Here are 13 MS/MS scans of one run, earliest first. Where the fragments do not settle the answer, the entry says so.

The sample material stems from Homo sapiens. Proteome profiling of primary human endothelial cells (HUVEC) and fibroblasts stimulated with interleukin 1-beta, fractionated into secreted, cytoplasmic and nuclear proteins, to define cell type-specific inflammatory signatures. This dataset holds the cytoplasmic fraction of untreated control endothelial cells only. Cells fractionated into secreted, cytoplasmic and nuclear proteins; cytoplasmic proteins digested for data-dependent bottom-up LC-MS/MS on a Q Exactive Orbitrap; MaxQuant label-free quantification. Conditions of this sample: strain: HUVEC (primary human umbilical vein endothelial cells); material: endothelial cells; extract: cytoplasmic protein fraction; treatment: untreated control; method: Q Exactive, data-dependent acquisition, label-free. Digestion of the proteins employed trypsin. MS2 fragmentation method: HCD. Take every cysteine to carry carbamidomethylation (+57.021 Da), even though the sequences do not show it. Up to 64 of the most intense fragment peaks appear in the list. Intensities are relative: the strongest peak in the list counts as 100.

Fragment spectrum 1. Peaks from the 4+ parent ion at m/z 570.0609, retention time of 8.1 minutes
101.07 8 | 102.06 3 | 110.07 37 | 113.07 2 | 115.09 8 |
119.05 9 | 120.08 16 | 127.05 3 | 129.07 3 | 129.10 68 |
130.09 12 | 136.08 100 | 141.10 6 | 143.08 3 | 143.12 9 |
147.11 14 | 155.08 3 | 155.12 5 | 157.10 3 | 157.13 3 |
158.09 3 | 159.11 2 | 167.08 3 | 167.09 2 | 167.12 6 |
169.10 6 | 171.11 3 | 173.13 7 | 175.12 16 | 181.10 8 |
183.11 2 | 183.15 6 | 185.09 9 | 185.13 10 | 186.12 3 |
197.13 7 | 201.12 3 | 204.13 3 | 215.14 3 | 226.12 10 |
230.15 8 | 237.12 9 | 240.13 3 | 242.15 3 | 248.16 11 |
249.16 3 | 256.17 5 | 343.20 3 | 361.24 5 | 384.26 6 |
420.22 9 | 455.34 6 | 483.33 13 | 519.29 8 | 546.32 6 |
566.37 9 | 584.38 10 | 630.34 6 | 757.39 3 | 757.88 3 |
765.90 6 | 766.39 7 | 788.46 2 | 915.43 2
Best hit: KLAAVTYN[+0.9840]GVDNNKNKGQLTK
Conf.: probable, 95%
Molecular formula: C98H165N29O33
Matched intensity: 52%
Bond coverage: 10 of 20
Protein: Septin-7 (SEPTIN7, Q16181)
Order not shown by the fragments: K1-A4, N8-V10, D11-K14, N15-K16, G17-Q18
Fragment ions:
- 101.07: Imm-Q
- 129.10: y1-H2O+
- 130.09: y1-NH3+
- 136.08: Imm-Y
- 147.11: y1+
- 230.15: y2-H2O+
- 242.15: int AAV
- 248.16: y2+
- 256.17: int LAA
- 343.20: int QLT
- 361.24: y3+
- 384.26: b4+
- 455.34: a5+
- 483.33: b5+
- 546.32: y5+
- 584.38: b6+
- 630.34: y11++
- 765.90: y14++
- 766.39: y14++ 13C
- 788.46: y7+

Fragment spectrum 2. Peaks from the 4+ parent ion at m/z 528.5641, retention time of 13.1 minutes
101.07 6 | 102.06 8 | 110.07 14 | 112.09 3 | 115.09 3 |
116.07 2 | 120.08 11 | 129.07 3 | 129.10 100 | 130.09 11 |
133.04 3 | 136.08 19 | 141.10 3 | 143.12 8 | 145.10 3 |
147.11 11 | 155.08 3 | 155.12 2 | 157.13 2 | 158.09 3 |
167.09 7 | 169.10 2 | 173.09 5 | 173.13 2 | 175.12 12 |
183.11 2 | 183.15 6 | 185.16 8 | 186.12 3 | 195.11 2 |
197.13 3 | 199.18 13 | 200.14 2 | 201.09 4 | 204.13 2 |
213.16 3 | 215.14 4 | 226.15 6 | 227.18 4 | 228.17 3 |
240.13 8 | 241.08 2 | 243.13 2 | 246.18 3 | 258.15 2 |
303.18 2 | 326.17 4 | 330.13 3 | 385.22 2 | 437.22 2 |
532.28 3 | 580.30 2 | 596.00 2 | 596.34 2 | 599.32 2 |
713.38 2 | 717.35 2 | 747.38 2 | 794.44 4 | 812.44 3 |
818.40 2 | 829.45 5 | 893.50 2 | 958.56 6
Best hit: LLVKAEELEKPKETEKVK
Conf.: probable, 90%
Molecular formula: C95H167N23O30
Matched intensity: 45%
Bond coverage: 6 of 17
Protein: Craniofacial development protein 1 (CFDP1, Q9UEE9)
Order not shown by the fragments: A5-K10, P11-K16
Fragment ions:
- 102.06: Imm-E
- 129.10: y1-H2O+
- 130.09: y1-NH3+
- 147.11: y1+
- 199.18: a2+
- 227.18: b2+
- 228.17: y2-H2O+
- 246.18: y2+
- 596.00: y15+++
- 596.34: y15+++ 13C
- 829.45: y14++
- 893.50: y15++
- 958.56: y8+

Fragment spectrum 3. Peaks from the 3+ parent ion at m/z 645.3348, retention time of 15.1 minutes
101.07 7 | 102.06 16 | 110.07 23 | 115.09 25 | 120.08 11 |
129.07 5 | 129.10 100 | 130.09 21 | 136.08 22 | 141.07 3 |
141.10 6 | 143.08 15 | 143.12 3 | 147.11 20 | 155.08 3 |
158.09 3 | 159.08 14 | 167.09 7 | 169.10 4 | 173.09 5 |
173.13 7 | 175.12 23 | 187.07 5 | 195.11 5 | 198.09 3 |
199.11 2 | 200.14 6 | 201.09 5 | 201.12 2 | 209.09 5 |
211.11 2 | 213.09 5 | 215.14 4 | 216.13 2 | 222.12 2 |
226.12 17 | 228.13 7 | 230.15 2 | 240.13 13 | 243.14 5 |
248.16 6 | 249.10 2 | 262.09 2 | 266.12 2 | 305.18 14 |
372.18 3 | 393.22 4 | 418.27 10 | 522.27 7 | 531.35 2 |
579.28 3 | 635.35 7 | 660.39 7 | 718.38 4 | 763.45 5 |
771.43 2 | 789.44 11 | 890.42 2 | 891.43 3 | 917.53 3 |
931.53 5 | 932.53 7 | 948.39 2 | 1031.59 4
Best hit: AAEKNM[+15.9949]EINKEELLGTK
Conf.: secure, 99%
Molecular formula: C81H140N22O30S
Matched intensity: 47%
Bond coverage: 9 of 16
Protein: Small ribosomal subunit protein mS35 (MRPS35, P82673)
Order not shown by the fragments: E3-N9
Fragment ions:
- 102.06: Imm-E
- 115.09: a2+
- 129.10: y1-H2O+
- 130.09: y1-NH3+
- 143.08: b2+
- 147.11: y1+
- 201.12: y4-NH3++
- 230.15: y2-H2O+
- 248.16: y2+
- 305.18: y3+
- 418.27: y4+
- 531.35: y5+
- 660.39: y6+
- 771.43: y7-H2O+
- 789.44: y7+
- 917.53: y8+
Another precursor seems to contribute: DASGNKVKAEPAKIEAFR/3 at m/z 644.35, with y1+ 175.12, b2+ 187.07, y3+ 393.22, y4+ 522.27, y5+ 635.35, y6+ 763.45

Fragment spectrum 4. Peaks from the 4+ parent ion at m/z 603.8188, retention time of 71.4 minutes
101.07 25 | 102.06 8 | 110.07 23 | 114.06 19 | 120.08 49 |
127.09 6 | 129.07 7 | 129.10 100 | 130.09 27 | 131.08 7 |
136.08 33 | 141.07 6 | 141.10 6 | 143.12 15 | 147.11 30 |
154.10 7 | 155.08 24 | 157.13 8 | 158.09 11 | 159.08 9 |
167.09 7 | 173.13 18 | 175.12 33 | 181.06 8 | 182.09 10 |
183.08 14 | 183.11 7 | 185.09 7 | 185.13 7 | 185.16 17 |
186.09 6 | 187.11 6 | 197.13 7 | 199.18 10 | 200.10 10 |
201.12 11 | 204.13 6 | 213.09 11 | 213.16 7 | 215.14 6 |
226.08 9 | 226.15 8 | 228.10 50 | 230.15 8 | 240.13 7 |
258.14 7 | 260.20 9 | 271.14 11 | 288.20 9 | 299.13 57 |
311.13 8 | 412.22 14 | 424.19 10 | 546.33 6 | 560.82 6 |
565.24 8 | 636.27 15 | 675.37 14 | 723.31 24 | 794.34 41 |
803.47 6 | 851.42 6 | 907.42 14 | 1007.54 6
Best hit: QAQNPDQGPKLDLGFKEGQTIK
Conf.: probable, 90%
Molecular formula: C105H170N30O35
Matched intensity: 36%
Bond coverage: 8 of 21
Protein: Adaptin ear-binding coat-associated protein 2 (NECAP2, Q9NVZ3)
Order not shown by the fragments: Q1-A2, Q3-D12, G14-F15, G18-T20
Fragment ions:
- 101.07: a1+
- 102.06: Imm-E
- 120.08: Imm-F
- 129.10: y1-H2O+
- 130.09: y1-NH3+
- 147.11: y1+
- 182.09: b2-H2O+
- 183.08: b2-NH3+
- 200.10: b2+
- 260.20: y2+
- 311.13: b3-NH3+
- 424.19: b4-H2O+
- 546.33: y5+
- 560.82: y10++
- 636.27: b6-H2O+
- 675.37: y6+
- 803.47: y7+
- 1007.54: y9+

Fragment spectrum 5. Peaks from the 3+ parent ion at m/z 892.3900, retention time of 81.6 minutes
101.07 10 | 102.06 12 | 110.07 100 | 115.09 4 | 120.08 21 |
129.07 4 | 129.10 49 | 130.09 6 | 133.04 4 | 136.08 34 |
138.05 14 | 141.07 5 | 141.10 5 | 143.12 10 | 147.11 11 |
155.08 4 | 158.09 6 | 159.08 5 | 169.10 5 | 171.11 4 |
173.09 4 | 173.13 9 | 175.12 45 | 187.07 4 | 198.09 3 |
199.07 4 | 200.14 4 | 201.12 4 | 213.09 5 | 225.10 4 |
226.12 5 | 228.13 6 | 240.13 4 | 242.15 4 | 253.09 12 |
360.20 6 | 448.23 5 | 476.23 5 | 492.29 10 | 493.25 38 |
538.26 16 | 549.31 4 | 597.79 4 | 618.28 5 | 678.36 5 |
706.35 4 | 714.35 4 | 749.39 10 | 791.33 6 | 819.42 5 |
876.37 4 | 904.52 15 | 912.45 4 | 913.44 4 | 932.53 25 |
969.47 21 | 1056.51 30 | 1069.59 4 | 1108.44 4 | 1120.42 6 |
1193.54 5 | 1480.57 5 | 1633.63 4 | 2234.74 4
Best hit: [+42.0106]-QVQHEESTEGEADHSGYAGELGFR
Conf.: probable, 90%
Molecular formula: C112H163N33O44
Matched intensity: 53%
Bond coverage: 7 of 23
Protein: Ubiquitin recognition factor in ER-associated degradation protein 1 (UFD1, Q92890)
Order not shown by the fragments: Q1-H14, G19-E20, L21-F23
Fragment ions:
- 101.07: Imm-Q
- 102.06: Imm-E
- 110.07: Imm-H
- 120.08: Imm-F
- 129.07: int AG
- 136.08: Imm-Y
- 143.12: int LG-CO
- 158.09: y1-NH3+
- 159.08: int EG-CO
- 171.11: int LG
- 175.12: y1+
- 187.07: int EG
- 200.14: int VQ-CO
- 225.10: int HS
- 228.13: int VQ
- 242.15: a2+
- 253.09: int DH
- 492.29: y4+
- 678.36: y6+
- 749.39: y7+
- 912.45: y8+
- 969.47: y9+
- 1056.51: y10+

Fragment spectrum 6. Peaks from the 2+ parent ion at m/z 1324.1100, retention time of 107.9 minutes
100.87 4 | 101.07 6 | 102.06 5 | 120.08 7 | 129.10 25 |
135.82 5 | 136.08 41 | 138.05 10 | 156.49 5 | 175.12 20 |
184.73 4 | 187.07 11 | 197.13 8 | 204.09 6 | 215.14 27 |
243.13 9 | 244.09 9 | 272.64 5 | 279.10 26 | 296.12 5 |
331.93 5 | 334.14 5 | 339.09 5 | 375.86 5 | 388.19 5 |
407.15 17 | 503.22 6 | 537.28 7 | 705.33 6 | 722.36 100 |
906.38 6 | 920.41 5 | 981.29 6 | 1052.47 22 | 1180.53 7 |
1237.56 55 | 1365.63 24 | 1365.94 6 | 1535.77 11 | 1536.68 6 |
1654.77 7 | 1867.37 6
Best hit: EIYDQFGEEGLKGGAGGTDGQGGTFR via the M+1 peak
Conf.: probable, 90%
Molecular formula: C113H168N32O42
Matched intensity: 71%
Bond coverage: 7 of 25
Protein: DnaJ homolog subfamily B member 4 (DNAJB4, Q9UDY4)
Order not shown by the fragments: E1-I2, Y3-K12, G14-A15, G16-D19, G20-Q21, G22-F25
Fragment ions:
- 101.07: Imm-Q
- 102.06: a1+
- 120.08: Imm-F
- 136.08: Imm-Y
- 175.12: y1+
- 187.07: int GE
- 215.14: a2+
- 243.13: b2+
- 244.09: int DQ
- 279.10: int YD
- 334.14: int FGE
- 388.19: b3-H2O+
- 407.15: int YDQ
- 503.22: b4-H2O+
- 537.28: y5+
- 705.33: y7-NH3+
- 722.36: y7+
- 920.41: y9-H2O+
- 1052.47: y11+
- 1180.53: y13+
- 1237.56: y14+

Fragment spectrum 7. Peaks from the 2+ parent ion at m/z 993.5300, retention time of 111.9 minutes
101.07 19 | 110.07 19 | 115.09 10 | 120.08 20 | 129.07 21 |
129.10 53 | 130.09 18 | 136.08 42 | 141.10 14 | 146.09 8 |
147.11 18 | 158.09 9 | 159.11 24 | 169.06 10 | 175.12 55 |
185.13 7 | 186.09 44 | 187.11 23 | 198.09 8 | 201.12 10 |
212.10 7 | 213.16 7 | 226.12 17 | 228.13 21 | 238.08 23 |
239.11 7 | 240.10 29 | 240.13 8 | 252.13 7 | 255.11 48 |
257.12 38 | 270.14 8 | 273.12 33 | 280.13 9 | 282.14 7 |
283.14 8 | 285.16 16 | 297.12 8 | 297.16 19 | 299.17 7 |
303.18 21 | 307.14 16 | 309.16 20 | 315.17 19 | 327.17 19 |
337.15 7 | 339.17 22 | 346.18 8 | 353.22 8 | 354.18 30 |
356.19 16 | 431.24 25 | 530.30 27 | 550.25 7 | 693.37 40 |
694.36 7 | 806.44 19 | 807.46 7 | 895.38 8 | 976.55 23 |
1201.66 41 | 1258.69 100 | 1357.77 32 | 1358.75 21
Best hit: GQSVQQVGPQGLLYVQQR via the M+1 peak
Conf.: favoured, 75%
Next best: GQSVQ[+0.9840]QVGPQGLLYVQQR [outside chance, 10%]; something else [outside chance, 15%]
Protein: Protein N-terminal asparagine amidohydrolase (NTAN1, Q96AB6)
Fragment ions for the first candidate:
- 101.07: Imm-Q
- 136.08: Imm-Y
- 158.09: a2+
- 159.11: int SV-CO
- 169.06: b2-NH3+
- 175.12: y1+
- 186.09: b2+
- 187.11: int SV
- 226.12: int PQ
- 228.13: int VQ
- 255.11: b3-H2O+
- 257.12: int QQ
- 273.12: b3+
- 283.14: int GPQ
- 285.16: int QVG
- 297.16: int QSV-H2O
- 299.17: int QGL
- 303.18: y2+
- 315.17: int QSV
- 354.18: b4-H2O+
- 356.19: int VQQ
- 431.24: y3+
- 530.30: y4+
- 693.37: y5+
- 806.44: y6+
- 976.55: y8+
- 1201.66: y10+
- 1258.69: y11+
- 1357.77: y12+

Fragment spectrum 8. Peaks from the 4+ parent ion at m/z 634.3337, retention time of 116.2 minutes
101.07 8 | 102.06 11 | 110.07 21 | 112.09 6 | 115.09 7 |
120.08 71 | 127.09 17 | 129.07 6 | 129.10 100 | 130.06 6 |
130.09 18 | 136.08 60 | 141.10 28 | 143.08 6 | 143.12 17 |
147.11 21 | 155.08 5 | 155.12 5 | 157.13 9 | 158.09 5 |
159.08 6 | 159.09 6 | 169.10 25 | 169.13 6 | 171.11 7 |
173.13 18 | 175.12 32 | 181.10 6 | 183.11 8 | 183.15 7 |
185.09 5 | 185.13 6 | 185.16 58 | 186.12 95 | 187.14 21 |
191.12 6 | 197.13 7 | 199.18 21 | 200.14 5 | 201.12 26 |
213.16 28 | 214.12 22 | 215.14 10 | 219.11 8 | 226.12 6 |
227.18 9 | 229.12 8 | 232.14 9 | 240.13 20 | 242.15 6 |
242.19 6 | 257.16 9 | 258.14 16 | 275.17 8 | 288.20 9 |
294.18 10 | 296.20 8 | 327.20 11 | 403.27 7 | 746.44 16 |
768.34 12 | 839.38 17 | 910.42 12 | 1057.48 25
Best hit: NVLVTLYERDEDNNLLTEKQK
Conf.: probable, 90%
Molecular formula: C109H180N30O39
Matched intensity: 37%
Bond coverage: 6 of 20
Protein: SPARC (SPARC, P09486)
Order not shown by the fragments: N1-V2, V4-L15, L16-E18
Fragment ions:
- 101.07: Imm-Q
- 102.06: Imm-E
- 112.09: Imm-R-NH3
- 129.10: y1-H2O+
- 130.09: y1-NH3+
- 136.08: Imm-Y
- 147.11: y1+
- 186.12: a2+
- 214.12: b2+
- 257.16: y2-H2O+
- 258.14: y2-NH3+
- 275.17: y2+
- 327.20: b3+
- 403.27: y3+
- 746.44: y6+

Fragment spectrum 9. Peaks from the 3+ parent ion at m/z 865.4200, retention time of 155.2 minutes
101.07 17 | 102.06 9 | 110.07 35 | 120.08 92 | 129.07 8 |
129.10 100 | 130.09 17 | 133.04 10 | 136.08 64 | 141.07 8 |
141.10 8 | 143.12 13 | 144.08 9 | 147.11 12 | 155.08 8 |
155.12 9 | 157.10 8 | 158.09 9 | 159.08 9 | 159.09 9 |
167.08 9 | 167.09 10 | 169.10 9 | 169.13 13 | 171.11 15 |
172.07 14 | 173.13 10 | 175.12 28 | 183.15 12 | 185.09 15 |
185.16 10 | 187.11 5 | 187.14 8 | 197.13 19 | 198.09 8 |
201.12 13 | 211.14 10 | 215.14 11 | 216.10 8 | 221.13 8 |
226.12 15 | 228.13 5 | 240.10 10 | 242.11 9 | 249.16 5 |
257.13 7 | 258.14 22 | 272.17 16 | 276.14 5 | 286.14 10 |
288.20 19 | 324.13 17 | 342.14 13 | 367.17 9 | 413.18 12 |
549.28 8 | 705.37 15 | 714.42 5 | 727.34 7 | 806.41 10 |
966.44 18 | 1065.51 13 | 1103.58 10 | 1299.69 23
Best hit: QQQPSASQSCISILVCTGVYNPR via the M+1 peak
Conf.: favoured, 80%
Next best: QQQPSASQ[+0.9840]SCISILVCTGVYNPR [outside chance, 10%]
Either deamidation, or the instrument picked a heavier isotope.
Protein: Haloacid dehalogenase-like hydrolase domain-containing 5 (HDHD5, Q9BXW7)
Fragment ions for the first candidate:
- 101.07: a1+
- 133.04: Imm-C(cam)
- 136.08: Imm-Y
- 158.09: y1-NH3+
- 175.12: y1+
- 240.10: b2-NH3+
- 257.13: b2+
- 258.14: int TGV
- 272.17: y2+
- 367.17: b3-H2O+
- 549.28: y4+
- 705.37: y6+
- 727.34: b7+
- 806.41: y7+
- 966.44: y8+
- 1065.51: y9+

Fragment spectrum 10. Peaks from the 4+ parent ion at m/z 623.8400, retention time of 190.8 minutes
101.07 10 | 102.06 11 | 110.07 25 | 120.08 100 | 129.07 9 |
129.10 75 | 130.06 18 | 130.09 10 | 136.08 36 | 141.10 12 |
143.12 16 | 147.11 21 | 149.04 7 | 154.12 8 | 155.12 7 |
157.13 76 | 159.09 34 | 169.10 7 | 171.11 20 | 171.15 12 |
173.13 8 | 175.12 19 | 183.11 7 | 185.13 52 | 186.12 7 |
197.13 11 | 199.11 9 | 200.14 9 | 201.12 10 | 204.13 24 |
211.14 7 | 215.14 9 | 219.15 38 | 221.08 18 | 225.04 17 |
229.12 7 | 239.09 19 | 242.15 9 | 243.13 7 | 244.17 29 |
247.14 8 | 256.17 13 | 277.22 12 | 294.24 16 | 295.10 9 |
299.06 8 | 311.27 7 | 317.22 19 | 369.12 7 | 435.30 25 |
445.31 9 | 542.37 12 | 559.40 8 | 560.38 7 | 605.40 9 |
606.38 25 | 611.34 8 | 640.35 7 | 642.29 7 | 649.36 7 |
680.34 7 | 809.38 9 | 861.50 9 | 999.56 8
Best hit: ALAPTWEQ[+0.9840]LALGLEHSETVKIGK
Conf.: favoured, 80%
Next best: ALAPTWEQLALGLEHSETVKIGK via the M+1 peak [outside chance, 5%]
Either deamidation, or the instrument picked a heavier isotope.
Protein: Thioredoxin domain-containing protein 5 (TXNDC5, Q8NBS9)
Fragment ions for the first candidate:
- 102.06: Imm-E
- 110.07: Imm-H
- 129.10: y1-H2O+
- 130.09: y1-NH3+
- 147.11: y1+
- 157.13: a2+
- 159.09: Imm-W
- 185.13: b2+
- 186.12: y2-H2O+
- 204.13: y2+
- 242.15: int ALG
- 256.17: b3+
- 317.22: y3+
- 445.31: y4+
- 640.35: b6+
- 649.36: y12++
- 861.50: y8+

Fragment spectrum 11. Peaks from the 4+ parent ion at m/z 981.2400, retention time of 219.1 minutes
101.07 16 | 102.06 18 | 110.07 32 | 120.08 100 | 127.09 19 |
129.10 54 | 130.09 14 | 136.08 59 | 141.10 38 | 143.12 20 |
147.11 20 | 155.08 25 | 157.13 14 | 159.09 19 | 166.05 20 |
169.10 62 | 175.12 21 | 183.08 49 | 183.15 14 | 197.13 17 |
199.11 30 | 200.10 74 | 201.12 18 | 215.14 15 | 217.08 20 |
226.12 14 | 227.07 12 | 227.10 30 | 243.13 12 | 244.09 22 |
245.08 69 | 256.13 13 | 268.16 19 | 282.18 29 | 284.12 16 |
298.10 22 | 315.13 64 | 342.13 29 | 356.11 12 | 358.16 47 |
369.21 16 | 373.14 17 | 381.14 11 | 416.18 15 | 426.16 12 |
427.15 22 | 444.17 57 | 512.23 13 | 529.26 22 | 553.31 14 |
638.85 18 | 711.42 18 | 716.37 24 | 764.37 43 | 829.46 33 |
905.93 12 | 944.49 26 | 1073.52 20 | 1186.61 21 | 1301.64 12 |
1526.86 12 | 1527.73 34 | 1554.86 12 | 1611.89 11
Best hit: AQDEIPALSVSRPQ[+0.9840]TGLSFLGPEPEDLEDLYSRYK
Conf.: favoured, 65%
Next best: AQDEIPALSVSRPQTGLSFLGPEPEDLEDLYSRYK via the M+1 peak [outside chance, 20%]
Either deamidation, or the instrument picked a heavier isotope.
Protein: 26S proteasome regulatory subunit 6B (PSMC4, P43686)
Fragment ions for the first candidate:
- 101.07: Imm-Q
- 102.06: Imm-E
- 120.08: Imm-F
- 127.09: int GP-CO
- 129.10: y1-H2O+
- 130.09: y1-NH3+
- 136.08: Imm-Y
- 141.10: int PA-CO
- 147.11: y1+
- 155.08: int GP
- 169.10: int PA
- 183.08: b2-NH3+
- 199.11: int PQ[+0.9840]-CO
- 200.10: b2+
- 201.12: int LS
- 217.08: int DE-CO
- 227.07: int DE-H2O
- 227.10: int PQ[+0.9840]
- 244.09: int QD
- 245.08: int DE
- 268.16: int LGP
- 282.18: int IPA
- 284.12: int GPE
- 298.10: b3-NH3+
- 315.13: b3+
- 342.13: int PED
- 358.16: int DEI
- 369.21: int PALS
- 373.14: int QDE
- 416.18: a4+
- 426.16: b4-H2O+
- 427.15: b4-NH3+
- 444.17: b4+
- 553.31: y4+
- 716.37: y5+
- 764.37: y12++
- 829.46: y6+
- 905.93: y15++
- 944.49: y7+
- 1073.52: y8+
- 1186.61: y9+
- 1301.64: y10+
- 1527.73: y12+

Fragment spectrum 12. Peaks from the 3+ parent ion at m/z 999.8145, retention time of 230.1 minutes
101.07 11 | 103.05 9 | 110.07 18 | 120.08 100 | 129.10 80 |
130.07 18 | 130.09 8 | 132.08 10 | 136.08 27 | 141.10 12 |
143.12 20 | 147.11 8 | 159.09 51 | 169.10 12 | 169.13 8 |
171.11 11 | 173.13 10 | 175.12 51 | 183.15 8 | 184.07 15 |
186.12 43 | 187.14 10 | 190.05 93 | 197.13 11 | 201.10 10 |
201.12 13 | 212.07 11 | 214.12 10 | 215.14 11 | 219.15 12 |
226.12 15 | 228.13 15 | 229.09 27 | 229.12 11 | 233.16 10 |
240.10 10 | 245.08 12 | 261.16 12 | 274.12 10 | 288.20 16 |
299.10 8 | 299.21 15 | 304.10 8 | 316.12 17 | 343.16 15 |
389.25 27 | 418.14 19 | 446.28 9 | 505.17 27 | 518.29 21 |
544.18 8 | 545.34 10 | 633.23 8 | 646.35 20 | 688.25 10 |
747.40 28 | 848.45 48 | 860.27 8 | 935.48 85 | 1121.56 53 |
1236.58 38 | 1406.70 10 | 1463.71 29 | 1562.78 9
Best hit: [+42.0106]-M[+15.9949]NNSGADEIGKLFVGGLDWSTTQETLR
Conf.: secure, 99%
Molecular formula: C128H201N35O46S
Matched intensity: 78%
Bond coverage: 18 of 26
Protein: DAZ-associated protein 1 (DAZAP1, Q96EP5)
Order not shown by the fragments: G5-A6, D7-F13, G16-L17
Fragment ions:
- 101.07: Imm-Q
- 120.08: Imm-F
- 143.12: int IG-CO
- 159.09: Imm-W
- 171.11: int IG
- 175.12: y1+
- 186.12: y3-H2O++
- 187.14: int TL-CO
- 190.05: b1+
- 197.13: int TL-H2O
- 201.10: int NN-CO
- 201.12: int LD-CO
- 214.12: int VGG
- 215.14: int TL
- 228.13: int GGL
- 229.09: int NN
- 229.12: int LD
- 233.16: int LF-CO
- 240.10: b2-CH4SO+
- 245.08: int DE
- 261.16: int LF
- 274.12: int WS
- 288.20: y2+
- 299.21: int IGK
- 304.10: b2+
- 316.12: int NNS
- 343.16: int GGLD
- 389.25: y3+
- 418.14: b3+
- 446.28: int GKLF
- 505.17: b4+
- 518.29: y4+
- 544.18: b5-H2O+
- 633.23: b6+
- 646.35: y5+
- 747.40: y6+
- 848.45: y7+
- 860.27: b8-NH3+
- 935.48: y8+
- 1121.56: y9+
- 1236.58: y10+
- 1406.70: y12+
- 1463.71: y13+
- 1562.78: y14+

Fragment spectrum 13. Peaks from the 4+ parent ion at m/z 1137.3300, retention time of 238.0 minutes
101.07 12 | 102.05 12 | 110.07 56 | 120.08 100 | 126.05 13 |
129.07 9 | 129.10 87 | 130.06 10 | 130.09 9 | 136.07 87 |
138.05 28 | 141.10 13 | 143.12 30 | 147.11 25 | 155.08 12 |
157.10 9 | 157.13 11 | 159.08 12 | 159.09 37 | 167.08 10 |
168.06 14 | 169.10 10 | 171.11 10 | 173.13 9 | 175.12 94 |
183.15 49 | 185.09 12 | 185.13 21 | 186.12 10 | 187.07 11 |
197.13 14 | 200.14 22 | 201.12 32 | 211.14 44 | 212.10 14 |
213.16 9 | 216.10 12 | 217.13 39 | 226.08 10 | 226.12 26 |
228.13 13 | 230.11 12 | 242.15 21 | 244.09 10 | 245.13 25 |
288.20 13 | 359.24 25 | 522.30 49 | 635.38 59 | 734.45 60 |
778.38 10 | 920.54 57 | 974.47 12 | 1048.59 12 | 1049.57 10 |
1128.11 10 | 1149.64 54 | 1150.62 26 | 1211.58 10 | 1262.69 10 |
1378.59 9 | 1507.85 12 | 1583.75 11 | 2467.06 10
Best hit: NKDNQDKVNELDGIPLILDNCNISDSNPFLTQWVIYAIR via the M+1 peak
Conf.: favoured, 75%
Next best: something else [outside chance, 25%]
Fragment ions:
- 101.07: Imm-Q
- 102.05: Imm-E
- 120.08: Imm-F
- 136.07: Imm-Y
- 143.12: int GI-CO
- 157.13: int AI-CO
- 159.09: Imm-W
- 171.11: int GI
- 173.13: int IS-CO
- 175.12: y1+
- 183.15: int IP-CO
- 185.13: int AI
- 200.14: int NI-CO
- 201.12: int IS
- 211.14: int IP
- 212.10: int NP
- 213.16: int VI
- 216.10: int QD-CO
- 217.13: int PF-CO
- 226.12: b2-NH3+
- 228.13: int NI
- 230.11: int TQ
- 244.09: int QD
- 245.13: int PF
- 288.20: y2+
- 359.24: y3+
- 522.30: y4+
- 635.38: y5+
- 734.45: y6+
- 920.54: y7+
- 1048.59: y8+
- 1149.64: y9+
- 1583.75: b14+